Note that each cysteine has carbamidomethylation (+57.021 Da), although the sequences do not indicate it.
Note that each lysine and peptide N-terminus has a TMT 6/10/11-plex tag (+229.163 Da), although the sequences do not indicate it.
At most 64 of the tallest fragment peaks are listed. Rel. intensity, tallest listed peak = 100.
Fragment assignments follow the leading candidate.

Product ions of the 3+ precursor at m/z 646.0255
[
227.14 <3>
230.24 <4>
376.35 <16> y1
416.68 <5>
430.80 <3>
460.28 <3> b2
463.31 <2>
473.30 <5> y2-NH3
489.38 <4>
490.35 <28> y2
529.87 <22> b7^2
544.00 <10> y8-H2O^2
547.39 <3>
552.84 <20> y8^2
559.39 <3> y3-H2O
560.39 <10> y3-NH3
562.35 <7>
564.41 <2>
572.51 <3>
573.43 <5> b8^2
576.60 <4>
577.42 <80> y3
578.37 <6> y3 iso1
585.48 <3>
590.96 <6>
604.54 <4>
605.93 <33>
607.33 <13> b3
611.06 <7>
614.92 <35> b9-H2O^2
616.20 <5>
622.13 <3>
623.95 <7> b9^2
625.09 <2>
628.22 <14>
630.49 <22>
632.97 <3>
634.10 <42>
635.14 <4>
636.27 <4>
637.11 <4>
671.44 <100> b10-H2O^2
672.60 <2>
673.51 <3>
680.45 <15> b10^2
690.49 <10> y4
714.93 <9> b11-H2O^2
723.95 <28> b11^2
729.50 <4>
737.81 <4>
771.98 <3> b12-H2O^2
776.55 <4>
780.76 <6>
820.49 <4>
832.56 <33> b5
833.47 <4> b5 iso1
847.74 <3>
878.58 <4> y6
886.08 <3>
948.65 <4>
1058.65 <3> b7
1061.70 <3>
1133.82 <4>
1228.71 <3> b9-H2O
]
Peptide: MVFPQPESTLSNK
Chance of being right: 99%
Modifications: only the fixed ones
Molecular formula: C81[13C]8H144N18[15N]2O25S
Theoretical neutral mass: 1935.0541 Da
Share of listed intensity explained: 67%
Bonds covered: 9 of 12
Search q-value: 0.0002
Protein: PHD finger protein 20-like protein 1 (PHF20L1, A8MW92)
Precursor neutral mass: 1935.055 Da
Stretches of unproven order: M1-V2, P4-Q5, P6-E7

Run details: Sample organism: Homo sapiens. Experimental condition: run type: fraction series; strain: Jurkat; material: cells; health: T-cell acute lymphoblastic leukemia cell line; time: 4 hours; tmt channels: vehicle (DMSO) x3, ALV1 1 µM, ALV2 1 µM; fraction: 16. Peptides were generated by digestion with trypsin. The instrument was Orbitrap Fusion Lumos, and the fragmentation method was CID. Fragment tolerance: 0.5 m/z.